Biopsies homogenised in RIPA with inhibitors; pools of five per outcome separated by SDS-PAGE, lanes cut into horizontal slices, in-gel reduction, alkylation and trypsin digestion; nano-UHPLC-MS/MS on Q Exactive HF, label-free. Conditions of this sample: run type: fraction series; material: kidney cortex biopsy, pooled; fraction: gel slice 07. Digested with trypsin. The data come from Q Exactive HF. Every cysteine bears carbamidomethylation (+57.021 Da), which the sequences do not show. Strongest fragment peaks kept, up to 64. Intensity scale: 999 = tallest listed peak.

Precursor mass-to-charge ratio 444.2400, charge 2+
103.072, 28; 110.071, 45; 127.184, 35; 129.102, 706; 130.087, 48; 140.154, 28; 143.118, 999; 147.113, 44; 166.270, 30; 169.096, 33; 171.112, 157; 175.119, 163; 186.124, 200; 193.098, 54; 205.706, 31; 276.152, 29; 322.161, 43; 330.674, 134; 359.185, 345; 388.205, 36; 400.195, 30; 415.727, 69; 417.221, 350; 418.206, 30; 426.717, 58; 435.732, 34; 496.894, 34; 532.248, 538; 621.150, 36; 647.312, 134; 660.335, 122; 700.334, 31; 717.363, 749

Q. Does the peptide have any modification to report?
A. No reportable modification.

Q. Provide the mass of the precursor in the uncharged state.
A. It is 886.465 Da, since (m/z − 1.00728) × 2 gives that value.

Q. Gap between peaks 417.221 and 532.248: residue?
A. That is a gap of 115.027, so it matches aspartate (D) (residue mass 115.027).

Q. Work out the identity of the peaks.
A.
* 175.119 = y1 +R
* 417.221 = y3 +NQ
* 532.248 = y4 +D
* 330.674 = y5++ +K
* 717.363 = y6 +G
* 359.185 = y6++
* 415.727 = y7++ +L
* 171.112 = b2 +GL
* 400.195 = y3-NH3
* 322.161 = y5-NH3++
* 700.334 = y6-NH3
* 143.118 = a2
* 186.124 = int GK

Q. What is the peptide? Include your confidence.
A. GLGKDNQR
Posterior probability: 99%
Lower-ranked matches: none found

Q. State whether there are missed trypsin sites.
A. The count is 1, after K4.

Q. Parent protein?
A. Alpha-mannosidase 2C1 (MAN2C1, Q9NTJ4), residues 201 to 208.